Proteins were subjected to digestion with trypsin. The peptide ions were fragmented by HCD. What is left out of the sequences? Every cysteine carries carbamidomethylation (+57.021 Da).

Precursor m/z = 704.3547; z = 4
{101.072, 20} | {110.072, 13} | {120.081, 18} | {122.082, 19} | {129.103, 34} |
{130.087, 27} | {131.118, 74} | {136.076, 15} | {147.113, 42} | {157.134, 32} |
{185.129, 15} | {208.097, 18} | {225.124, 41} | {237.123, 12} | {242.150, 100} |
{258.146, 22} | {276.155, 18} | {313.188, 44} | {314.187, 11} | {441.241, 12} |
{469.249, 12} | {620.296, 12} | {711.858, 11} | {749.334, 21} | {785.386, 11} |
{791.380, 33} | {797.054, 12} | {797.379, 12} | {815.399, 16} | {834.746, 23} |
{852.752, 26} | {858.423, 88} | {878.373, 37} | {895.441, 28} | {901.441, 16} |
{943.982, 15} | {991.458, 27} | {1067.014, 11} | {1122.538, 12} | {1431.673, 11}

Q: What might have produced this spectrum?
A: LQALQQMDGRNKPTELLEENTEEK 99%

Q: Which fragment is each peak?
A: imm(Q) (101.072), y1-H2O (129.103), y1-NH3 (130.087), y1 (147.113), int(AL-CO) (157.134), int(AL) (185.129), b2-NH3 (225.124), b2 (242.150), y2-H2O (258.146), y2 (276.155), b3 (313.188), y5 (620.296), y6 (749.334), y20+++ (797.054), y21+++ (834.746), y22+++ (858.423), y7 (878.373), y16++ (943.982), y8 (991.458), y18++ (1067.014), y19-NH3++ (1122.538), y12 (1431.673)

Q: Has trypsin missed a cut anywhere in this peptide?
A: Count: 1. Location: after R10.

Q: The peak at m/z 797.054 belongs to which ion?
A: Ion: y20+++. m/z: 797.054. Corresponds to the last 20 residues (QQMDGRNKPTELLEENTEEK), charge 3+.

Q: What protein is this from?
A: Golgin subfamily A member 4 (GOLGA4, Q13439), residues 1884 to 1907.

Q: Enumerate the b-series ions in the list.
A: b2 and b3.